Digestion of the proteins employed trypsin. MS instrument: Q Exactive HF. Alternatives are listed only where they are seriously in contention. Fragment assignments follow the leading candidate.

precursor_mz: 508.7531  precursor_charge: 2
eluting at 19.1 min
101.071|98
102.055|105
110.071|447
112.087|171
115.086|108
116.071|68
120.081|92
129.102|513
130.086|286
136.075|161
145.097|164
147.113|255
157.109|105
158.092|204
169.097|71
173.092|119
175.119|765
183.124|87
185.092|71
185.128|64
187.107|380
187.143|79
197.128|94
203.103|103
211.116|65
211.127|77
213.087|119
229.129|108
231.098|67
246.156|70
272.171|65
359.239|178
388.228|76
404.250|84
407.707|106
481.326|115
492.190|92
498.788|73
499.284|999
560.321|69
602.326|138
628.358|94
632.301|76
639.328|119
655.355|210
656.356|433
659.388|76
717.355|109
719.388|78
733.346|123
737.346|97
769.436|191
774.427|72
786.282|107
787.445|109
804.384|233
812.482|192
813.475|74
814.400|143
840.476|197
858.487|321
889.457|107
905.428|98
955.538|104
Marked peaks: 102.06 immonium E, 112.09 immonium R-17, 157.11 y1-18, 158.09 y1-17, 175.12 y1, 185.09 b2-18, 203.10 b2, 229.13 y2-17, 246.16 y2, 407.71 y8^2, 602.33 y6, 717.36 y7, 814.40 y8
Candidate peptides:
* TTPDGVEAAR, high
Theoretical neutral mass: 1015.4934 Da | Cleavages seen: 5 of 9